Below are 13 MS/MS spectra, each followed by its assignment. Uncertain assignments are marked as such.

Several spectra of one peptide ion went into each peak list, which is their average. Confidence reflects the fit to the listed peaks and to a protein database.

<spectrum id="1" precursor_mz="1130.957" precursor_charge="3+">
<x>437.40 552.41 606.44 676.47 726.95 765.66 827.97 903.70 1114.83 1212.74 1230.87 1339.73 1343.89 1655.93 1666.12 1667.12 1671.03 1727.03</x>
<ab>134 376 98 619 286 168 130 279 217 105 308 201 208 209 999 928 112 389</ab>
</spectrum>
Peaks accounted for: 1666.12 [y15], 1667.12 [y15 isotope], 676.47 [y6], 726.95 [b13-H2O 2+], 1114.83 [y10], 1339.73 [b12-H2O], 765.66 [b7], 827.97 [b15 2+], 1212.74 [y11-NH3]
Suggested sequence: STIVLHNTC[+57.0215]EDSLLAAPIILDLVLLAELSTR, probability 0.60; else none of these, probability 0.40

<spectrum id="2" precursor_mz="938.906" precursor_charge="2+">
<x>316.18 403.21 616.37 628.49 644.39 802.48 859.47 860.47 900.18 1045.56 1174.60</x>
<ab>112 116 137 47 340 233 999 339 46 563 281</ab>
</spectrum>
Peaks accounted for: 859.47 [y11], 1045.56 [y12], 644.39 [y8], 860.47 [y11 isotope], 1174.60 [y13], 802.48 [y10], 403.21 [b4 or y5], 316.18 [b3]
Suggested sequence: SEVSGGGEEWGASSPGGGGGR, probability 0.90

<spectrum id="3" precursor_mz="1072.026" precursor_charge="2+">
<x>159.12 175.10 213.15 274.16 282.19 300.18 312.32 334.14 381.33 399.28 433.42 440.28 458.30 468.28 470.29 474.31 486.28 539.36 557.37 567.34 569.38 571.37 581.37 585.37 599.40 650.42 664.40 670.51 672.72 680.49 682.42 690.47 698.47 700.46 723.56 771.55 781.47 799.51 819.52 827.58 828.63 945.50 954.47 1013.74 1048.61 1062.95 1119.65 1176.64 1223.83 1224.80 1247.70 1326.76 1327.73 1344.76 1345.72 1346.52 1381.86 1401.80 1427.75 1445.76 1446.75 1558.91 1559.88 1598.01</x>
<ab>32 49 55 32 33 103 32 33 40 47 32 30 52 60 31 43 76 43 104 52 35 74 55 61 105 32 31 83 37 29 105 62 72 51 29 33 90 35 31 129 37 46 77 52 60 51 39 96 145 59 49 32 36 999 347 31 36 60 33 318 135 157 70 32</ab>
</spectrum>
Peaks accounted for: 1344.76 [y12], 1345.72 [y12 isotope], 1445.76 [y13], 1558.91 [y14], 1446.75 [y13 isotope], 557.37 [a5], 1176.64 [y10], 781.47 [b7-H2O], 670.51 [a6], 698.47 [b6], 1559.88 [y14 isotope], 690.47 [y5], 1048.61 [y8], 567.34 [b5-H2O], 1247.70 [y11], 175.10 [y1], 399.28 [b4], 474.31 [y3], 381.33 [b4-H2O], 1119.65 [y9], 1327.73 [y12-NH3], 799.51 [b7], 771.55 [a7], 1427.75 [y13-H2O], 312.32 [b3], 1326.76 [y12-H2O], 159.12 [W immonium], 819.52 [y6], 680.49 [b6-H2O], 723.56 [y13 2+]
Suggested sequence: VPDSWLTPAGATQESEWLR, probability 0.99

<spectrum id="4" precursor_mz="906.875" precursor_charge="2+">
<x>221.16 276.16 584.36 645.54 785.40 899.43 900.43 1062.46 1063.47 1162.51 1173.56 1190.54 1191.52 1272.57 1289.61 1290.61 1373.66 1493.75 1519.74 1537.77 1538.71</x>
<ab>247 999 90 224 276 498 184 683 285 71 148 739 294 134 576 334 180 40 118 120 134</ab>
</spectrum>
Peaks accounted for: 276.16 [y2], 1190.54 [b11], 1062.46 [b10], 1289.61 [b12], 899.43 [b9], 1290.61 [b12 isotope], 1191.52 [b11 isotope], 1063.47 [b10 isotope], 785.40 [b8], 221.16 [b2-H2O], 645.54 [b12 2+], 900.43 [b9 isotope], 1373.66 [b13-NH3], 1173.56 [b11-NH3], 1272.57 [b12-NH3], 1538.71 [b14 isotope], 1537.77 [b14], 1519.74 [b14-H2O], 584.36 [b6], 1162.51 [a11]
Suggested sequence: THAC[+57.0215]GGNSNYQVTFC[+57.0215]P, probability 0.90

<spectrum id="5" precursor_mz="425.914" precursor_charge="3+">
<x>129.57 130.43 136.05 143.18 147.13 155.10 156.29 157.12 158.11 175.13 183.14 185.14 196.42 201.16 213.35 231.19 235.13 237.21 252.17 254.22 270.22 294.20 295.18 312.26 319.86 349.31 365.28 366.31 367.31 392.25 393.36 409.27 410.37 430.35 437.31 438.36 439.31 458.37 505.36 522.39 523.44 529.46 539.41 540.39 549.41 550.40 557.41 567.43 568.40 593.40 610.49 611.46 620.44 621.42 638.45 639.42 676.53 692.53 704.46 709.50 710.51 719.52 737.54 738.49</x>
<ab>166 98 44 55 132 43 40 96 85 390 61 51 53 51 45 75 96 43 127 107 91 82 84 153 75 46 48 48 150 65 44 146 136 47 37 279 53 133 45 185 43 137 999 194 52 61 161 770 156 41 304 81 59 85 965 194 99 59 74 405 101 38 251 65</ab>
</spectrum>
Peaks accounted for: 539.41 [y4], 638.45 [y5 or b6], 567.43 [b5], 709.50 [y6], 175.13 [y1], 438.36 [b4], 737.54 [b7], 540.39 [y4 isotope], 522.39 [y4-NH3], 568.40 [b5 isotope], 312.26 [y2], 367.31 [b3], 409.27 [y3-NH3], 254.22 [b2], 710.51 [y6 isotope], 270.22 [y4 2+], 621.42 [y5-NH3 or b6-NH3], 295.18 [y2-NH3], 294.20 [y2-H2O], 738.49 [b7 isotope], 550.40 [b5-NH3], 439.31 [b4 isotope], 549.41 [b5-H2O], 349.31 [b3-H2O], 523.44 [y4-NH3 isotope], 719.52 [b7-H2O]
Suggested sequence: RPIAEAVLNHR, probability 0.99

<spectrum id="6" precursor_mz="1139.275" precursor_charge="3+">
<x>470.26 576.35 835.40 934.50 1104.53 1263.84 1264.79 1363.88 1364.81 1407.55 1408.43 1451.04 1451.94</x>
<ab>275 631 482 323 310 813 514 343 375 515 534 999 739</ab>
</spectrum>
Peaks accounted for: 1451.04 [y29 2+], 1263.84 [y25 2+], 576.35 [y6], 1407.55 [y28 2+], 835.40 [y9], 1363.88 [y27 2+], 934.50 [y10], 1104.53 [y12]
Suggested sequence: TLTSLSSVTAYGFDLVRGTQTLGLVTSAGFPAGK, probability 0.60; else none of these, probability 0.40

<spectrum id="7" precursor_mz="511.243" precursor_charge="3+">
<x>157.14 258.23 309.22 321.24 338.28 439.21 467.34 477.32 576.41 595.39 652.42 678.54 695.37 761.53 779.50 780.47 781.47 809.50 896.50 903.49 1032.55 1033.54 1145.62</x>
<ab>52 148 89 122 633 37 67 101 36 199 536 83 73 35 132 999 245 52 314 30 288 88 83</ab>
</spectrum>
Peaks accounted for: 780.47 [y8], 338.28 [y2], 652.42 [y6], 1032.55 [y10], 781.47 [y8 isotope], 595.39 [y5], 258.23 [b3], 321.24 [y2-NH3], 1033.54 [y10 isotope], 678.54 [y13-H2O 2+], 1145.62 [y11], 467.34 [y3], 809.50 [b8], 157.14 [y1-H2O], 439.21 [y9-H2O 2+]
Suggested sequence: SAVELHDGAGAGEYR, probability 0.99

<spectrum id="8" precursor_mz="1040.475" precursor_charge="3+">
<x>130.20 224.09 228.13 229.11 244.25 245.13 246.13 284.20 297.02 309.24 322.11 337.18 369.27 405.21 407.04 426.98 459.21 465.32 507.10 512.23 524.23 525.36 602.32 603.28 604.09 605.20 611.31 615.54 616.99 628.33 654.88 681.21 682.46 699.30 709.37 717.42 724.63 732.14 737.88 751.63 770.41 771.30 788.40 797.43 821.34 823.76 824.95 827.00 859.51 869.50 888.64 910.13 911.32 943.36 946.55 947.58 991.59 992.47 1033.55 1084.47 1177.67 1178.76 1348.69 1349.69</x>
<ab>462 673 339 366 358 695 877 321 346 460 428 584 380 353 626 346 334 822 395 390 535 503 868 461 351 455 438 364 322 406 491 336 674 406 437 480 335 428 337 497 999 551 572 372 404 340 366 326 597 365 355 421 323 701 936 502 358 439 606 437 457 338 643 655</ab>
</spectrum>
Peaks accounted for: 770.41 [b8-H3PO4], 946.55 [y10], 246.13 [y2], 602.32 [y6], 943.36 [b20 2+], 224.09 [b3-H3PO4], 1349.69 [y16 isotope], 1348.69 [y16], 1033.55 [y11], 859.51 [y9], 337.18 [b4-H3PO4], 788.40 [y8], 771.30 [b8-H3PO4 isotope], 947.58 [y10 isotope], 717.42 [y7], 603.28 [y6 isotope], 1177.67 [y13], 322.11 [b3], 628.33 [b6-H3PO4], 797.43 [b7], 228.13 [y2-H2O], 1178.76 [y13 isotope]
Suggested sequence: S[+79.9663]GPLQYAAGSGLGSLM[+15.9949]GQGGGGSSSAADSGLVAR, probability 0.99

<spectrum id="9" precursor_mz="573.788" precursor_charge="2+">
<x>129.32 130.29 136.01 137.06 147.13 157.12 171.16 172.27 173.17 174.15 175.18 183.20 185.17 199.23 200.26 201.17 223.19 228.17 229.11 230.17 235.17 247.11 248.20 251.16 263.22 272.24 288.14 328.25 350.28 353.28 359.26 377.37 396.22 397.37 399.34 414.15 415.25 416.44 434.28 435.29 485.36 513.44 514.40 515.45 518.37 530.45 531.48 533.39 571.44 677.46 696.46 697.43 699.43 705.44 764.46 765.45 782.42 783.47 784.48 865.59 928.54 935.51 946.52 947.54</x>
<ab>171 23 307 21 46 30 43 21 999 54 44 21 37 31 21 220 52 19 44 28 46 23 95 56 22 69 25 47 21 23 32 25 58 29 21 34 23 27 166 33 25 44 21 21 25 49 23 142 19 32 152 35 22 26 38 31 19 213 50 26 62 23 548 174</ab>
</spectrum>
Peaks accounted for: 173.17 [a2], 946.52 [y8], 136.01 [Y immonium], 201.17 [b2], 783.47 [y7], 947.54 [y8 isotope], 434.28 [y4], 696.46 [y6], 533.39 [y5], 248.20 [y2], 928.54 [y8-H2O], 784.48 [y7 isotope], 147.13 [y1], 697.43 [y6 isotope], 435.29 [y4 isotope], 359.26 [y3-H2O], 377.37 [y3], 183.20 [b2-H2O]
Suggested sequence: TVYSYVGETK, probability 0.99

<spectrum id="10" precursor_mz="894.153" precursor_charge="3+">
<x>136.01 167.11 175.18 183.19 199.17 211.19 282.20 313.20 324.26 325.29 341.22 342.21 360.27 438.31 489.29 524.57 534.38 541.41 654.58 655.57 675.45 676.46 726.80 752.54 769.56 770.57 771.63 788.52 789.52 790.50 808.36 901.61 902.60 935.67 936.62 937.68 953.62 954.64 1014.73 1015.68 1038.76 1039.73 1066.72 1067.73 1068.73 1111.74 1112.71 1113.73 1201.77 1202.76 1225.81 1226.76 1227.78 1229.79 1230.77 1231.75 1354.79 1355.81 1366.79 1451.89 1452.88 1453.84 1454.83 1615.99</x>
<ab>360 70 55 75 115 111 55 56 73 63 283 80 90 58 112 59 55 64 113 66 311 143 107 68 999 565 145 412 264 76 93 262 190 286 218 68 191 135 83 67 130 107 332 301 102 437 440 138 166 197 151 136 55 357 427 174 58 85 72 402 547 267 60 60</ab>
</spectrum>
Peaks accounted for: 769.56 [b7], 770.57 [b7 isotope], 1111.74 [y9], 788.52 [y6], 1451.89 [y12], 136.01 [Y immonium], 1229.79 [b11], 1066.72 [b10], 675.45 [y5], 935.67 [b9-H2O], 789.52 [y6 isotope], 901.61 [y7], 953.62 [b9], 902.60 [y7 isotope], 1201.77 [a11], 1225.81 [y10], 676.46 [y5 isotope], 1226.76 [y10 isotope], 954.64 [b9 isotope], 1038.76 [a10], 654.58 [b6], 489.29 [y4], 726.80 [y12 2+], 808.36 [y13 2+], 360.27 [y3], 1014.73 [y8], 752.54 [b7-NH3], 1015.68 [y8 isotope], 541.41 [b5], 524.57 [b5-NH3], 1354.79 [y11], 175.18 [y1]
Suggested sequence: RVTIALDPSLYPENPLIIWENAR, probability 0.99

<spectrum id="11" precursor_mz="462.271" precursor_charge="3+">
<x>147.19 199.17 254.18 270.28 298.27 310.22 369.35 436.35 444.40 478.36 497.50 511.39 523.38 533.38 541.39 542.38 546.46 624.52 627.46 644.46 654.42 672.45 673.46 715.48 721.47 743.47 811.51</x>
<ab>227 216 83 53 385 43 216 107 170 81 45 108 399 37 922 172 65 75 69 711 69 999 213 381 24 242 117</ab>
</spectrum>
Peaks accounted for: 672.45 [b6], 541.39 [b5], 523.38 [b5-H2O], 743.47 [b7], 147.19 [y1], 673.46 [b6 isotope], 542.38 [b5 isotope], 444.40 [y4], 436.35 [b4-H2O], 254.18 [b2], 624.52 [y6-H2O], 654.42 [b6-H2O]
Suggested sequence: RPLSSMAPTVVVK, probability 0.99

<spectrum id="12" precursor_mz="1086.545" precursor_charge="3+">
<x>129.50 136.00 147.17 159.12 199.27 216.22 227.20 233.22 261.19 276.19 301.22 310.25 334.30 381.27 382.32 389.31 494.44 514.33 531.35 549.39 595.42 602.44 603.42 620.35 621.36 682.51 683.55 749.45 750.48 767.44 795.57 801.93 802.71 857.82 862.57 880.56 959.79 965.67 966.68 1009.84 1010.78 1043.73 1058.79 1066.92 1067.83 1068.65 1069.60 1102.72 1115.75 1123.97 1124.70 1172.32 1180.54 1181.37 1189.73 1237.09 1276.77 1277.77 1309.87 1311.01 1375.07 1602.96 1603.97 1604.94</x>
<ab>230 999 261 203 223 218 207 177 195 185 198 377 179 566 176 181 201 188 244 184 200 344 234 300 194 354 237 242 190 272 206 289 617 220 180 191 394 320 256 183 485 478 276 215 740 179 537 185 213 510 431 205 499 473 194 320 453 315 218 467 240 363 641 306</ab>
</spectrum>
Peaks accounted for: 136.00 [Y immonium], 1067.83 [y20 2+], 1603.97 [y15], 802.71 [y15 2+], 381.27 [y3], 1069.60 [b21-H2O 2+], 1123.97 [y21 2+], 1180.54 [y22 2+], 1010.78 [y19 2+], 1311.01 [y24 2+], 1276.77 [y12], 1124.70 [b11], 959.79 [y18 2+], 310.25 [y2], 682.51 [y6], 965.67 [y9], 1237.09 [y23 2+], 1277.77 [y12 isotope], 1604.94 [y15 isotope], 620.35 [b7-H2O], 1058.79 [y20-H2O 2+], 767.44 [b8-H2O], 147.17 [y1], 1375.07 [y26 2+], 795.57 [y7], 494.44 [y4], 595.42 [y5], 1189.73 [y11], 880.56 [b9-H2O], 1102.72 [y10], 549.39 [b6-H2O], 334.30 [b3-H2O], 382.32 [y3 isotope]
Suggested sequence: STYGTGAFILLNTGEEPTQ[+0.9840]SSHGLLSTIAYK, probability 0.55; else STYGTGAFILLN[+0.9840]TGEEPTQSSHGLLSTIAYK, probability 0.45

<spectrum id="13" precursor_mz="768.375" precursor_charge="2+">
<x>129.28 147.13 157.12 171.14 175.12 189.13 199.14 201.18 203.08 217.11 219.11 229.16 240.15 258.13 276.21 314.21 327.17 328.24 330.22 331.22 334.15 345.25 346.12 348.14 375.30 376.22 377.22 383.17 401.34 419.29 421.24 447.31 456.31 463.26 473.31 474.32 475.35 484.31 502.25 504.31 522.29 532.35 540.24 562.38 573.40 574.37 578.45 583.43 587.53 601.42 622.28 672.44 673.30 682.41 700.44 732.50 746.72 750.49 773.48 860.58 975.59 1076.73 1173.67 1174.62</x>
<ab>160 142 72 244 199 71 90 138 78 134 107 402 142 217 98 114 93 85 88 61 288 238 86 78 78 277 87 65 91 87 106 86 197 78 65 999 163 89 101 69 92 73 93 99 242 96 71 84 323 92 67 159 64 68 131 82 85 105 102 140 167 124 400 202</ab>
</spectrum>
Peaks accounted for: 474.32 [y4], 1173.67 [y11], 587.53 [y11 2+], 573.40 [y5], 345.25 [b4-H2O], 258.13 [b3-H2O], 1174.62 [y11 isotope], 175.12 [b2], 456.31 [y4-H2O], 975.59 [y9], 475.35 [y4 isotope], 672.44 [y6], 147.13 [a2 or y1], 860.58 [y8], 1076.73 [y10], 773.48 [y7], 276.21 [b3 or y2], 574.37 [y5 isotope], 377.22 [y3], 157.12 [b2-H2O], 578.45 [y11-H2O 2+], 673.30 [y6 isotope]
Suggested sequence: SSTSPTDSTVVPTEK, probability 0.99

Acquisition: This one is from Zea mays. Spectra were acquired by HCD fragmentation. Fragment m/z values are accurate only to about 0.5.